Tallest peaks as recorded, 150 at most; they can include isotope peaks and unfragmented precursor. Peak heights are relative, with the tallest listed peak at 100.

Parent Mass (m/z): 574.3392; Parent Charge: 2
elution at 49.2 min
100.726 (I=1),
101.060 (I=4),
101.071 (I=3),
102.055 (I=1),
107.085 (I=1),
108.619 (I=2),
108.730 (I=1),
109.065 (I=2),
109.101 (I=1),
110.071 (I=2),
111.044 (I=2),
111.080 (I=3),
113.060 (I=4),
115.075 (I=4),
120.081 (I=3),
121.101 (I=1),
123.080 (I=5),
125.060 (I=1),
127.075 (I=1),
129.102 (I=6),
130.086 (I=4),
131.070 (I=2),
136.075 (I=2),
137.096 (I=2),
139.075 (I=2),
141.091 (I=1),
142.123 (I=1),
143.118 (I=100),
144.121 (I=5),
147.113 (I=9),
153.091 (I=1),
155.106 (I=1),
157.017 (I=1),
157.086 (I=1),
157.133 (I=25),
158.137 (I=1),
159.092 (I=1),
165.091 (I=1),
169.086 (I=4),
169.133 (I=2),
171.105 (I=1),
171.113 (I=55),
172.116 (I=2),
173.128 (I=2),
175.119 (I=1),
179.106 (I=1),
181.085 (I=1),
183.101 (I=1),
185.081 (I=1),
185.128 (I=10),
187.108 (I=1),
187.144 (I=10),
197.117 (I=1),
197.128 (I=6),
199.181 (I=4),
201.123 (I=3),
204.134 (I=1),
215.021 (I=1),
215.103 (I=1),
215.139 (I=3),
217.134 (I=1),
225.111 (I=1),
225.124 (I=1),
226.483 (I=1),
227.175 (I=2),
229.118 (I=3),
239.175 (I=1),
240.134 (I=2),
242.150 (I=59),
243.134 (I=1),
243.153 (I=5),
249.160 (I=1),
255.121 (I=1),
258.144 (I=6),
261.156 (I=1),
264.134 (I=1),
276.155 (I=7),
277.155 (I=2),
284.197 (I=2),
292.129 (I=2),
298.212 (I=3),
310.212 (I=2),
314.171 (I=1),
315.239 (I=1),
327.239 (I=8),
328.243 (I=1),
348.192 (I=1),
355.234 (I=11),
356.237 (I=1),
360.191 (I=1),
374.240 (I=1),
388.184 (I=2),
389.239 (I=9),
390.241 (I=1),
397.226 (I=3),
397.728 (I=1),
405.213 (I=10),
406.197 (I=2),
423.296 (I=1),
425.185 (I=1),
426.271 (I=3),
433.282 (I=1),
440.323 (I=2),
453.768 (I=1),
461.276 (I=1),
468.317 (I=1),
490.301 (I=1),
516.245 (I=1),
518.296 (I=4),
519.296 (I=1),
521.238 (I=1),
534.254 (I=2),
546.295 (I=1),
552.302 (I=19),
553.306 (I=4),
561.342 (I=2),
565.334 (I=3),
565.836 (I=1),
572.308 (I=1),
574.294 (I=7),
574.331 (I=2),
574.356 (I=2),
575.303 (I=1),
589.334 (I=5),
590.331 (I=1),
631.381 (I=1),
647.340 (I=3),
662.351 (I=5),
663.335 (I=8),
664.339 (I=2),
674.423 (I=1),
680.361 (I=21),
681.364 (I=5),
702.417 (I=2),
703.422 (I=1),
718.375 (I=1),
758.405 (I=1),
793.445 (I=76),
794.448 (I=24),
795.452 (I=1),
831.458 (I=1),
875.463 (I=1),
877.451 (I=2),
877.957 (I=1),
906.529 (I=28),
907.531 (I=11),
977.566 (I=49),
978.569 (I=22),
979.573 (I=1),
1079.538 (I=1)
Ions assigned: Imm-Q (101.07) | Imm-E (102.06) | y1-H2O+ (129.10) | y1-NH3+ (130.09) | Imm-Y (136.08) | a2+ (143.12) | a2+ isotope (144.12) | y1+ (147.11) | int. IA-CO (157.13) | int. IA-CO isotope (158.14) | b2+ (171.11) | b2+ isotope (172.12) | int. IA (185.13) | int. IL-CO (199.18) | int. LE-CO (215.14) | int. LE-H2O (225.12) | int. IL (227.18) | b3+ (242.15) | int. LE (243.13) | b3+ isotope (243.15) | int. YL-CO (249.16) | y2-H2O+ (258.14) | int. QY-CO (264.13) | y2+ (276.16) | int. YL (277.16) | int. QY (292.13) | int. IAI (298.21) | a4+ (327.24) | a4+ isotope (328.24) | b4+ (355.23) | b4+ isotope (356.24) | int. YLE-H2O (388.18) | y3+ (389.24) | y3+ isotope (390.24) | y6++ (397.23) | y6++ isotope (397.73) | int. LQY (405.21) | int. YLE (406.20) | int. AILQ (426.27) | a5+ (440.32) | y7++ (453.77) | b5+ (468.32) | int. ILQY (518.30) | int. ILQY isotope (519.30) | int. QYLE (534.25) | y4+ (552.30) | y4+ isotope (553.31) | prec-H2O++ (565.33) | prec-H2O++ isotope (565.84) | y5-H2O+ (662.35) | y5-NH3+ (663.34) | y5-NH3+ isotope (664.34) | y5+ (680.36) | y5+ isotope (681.36) | y6+ (793.45) | y6+ isotope (794.45) | y6+ 2nd isotope (795.45) | y7+ (906.53) | y7+ isotope (907.53) | y8+ (977.57) | y8+ isotope (978.57) | y8+ 2nd isotope (979.57)
Best candidate: GIAILQYLEK [high]
Modified residues: none
Elemental formula: C54H90N12O15
Calculated monoisotopic mass: 1146.6649 Da
Matched intensity: 82%
Cleavages seen: 8 of 9
Residues the ladder does not order: G1-I2

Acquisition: The protein sample was treated with trypsin for digestion. Fragmentation by HCD; spectra measured on Orbitrap Exploris 480.